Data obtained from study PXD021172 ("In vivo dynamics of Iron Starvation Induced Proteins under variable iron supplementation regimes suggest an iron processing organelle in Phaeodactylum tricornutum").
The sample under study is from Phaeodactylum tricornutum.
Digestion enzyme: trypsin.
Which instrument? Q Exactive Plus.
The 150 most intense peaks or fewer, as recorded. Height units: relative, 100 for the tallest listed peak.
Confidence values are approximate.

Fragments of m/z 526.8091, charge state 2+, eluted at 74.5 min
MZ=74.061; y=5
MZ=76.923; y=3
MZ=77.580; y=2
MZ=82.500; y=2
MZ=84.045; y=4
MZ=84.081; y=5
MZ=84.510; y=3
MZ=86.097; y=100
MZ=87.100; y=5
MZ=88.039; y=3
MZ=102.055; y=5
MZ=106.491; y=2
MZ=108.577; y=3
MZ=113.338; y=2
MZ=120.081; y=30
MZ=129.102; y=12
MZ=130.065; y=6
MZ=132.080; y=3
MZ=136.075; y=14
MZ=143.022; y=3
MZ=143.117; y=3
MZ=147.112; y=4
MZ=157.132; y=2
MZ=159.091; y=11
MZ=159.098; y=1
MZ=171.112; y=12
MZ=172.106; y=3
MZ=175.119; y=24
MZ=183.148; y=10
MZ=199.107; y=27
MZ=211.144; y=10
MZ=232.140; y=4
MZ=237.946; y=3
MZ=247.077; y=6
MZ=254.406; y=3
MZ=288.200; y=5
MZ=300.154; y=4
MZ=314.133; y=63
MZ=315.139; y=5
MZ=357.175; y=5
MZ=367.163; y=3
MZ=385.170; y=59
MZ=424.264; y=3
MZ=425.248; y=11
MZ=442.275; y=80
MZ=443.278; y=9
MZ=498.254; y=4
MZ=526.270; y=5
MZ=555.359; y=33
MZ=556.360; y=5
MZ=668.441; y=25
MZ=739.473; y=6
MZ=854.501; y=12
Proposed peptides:
1) [Formyl]-AVDALIPIGR: 90%
Chemical formula: C47H81N13O14 | Backbone bonds with an ion: 7 of 9 | Precursor neutral mass: 1051.604 Da | Residues the ladder does not order: A1-V2, P7-I8
Fragment ions: 175.119 = y1 | 232.140 = y2 | 442.275 = y4 | 555.359 = y5 | 668.441 = y6 | 739.473 = y7 | 854.501 = y8 | 199.107 = b2 | 314.133 = b3 | 385.170 = b4 | 498.254 = b5 | 424.264 = y4-H2O | 425.248 = y4-NH3 | 367.163 = b4-H2O | 171.112 = a2 | 357.175 = a4 | 183.148 = int IP-CO | 211.144 = int IP | 300.154 = int DAL | 86.097 = immonium L/I | 88.039 = immonium D | 87.100 = immonium L/I iso1 | 315.139 = b3 iso1 | 443.278 = y4 iso1 | 556.360 = y5 iso1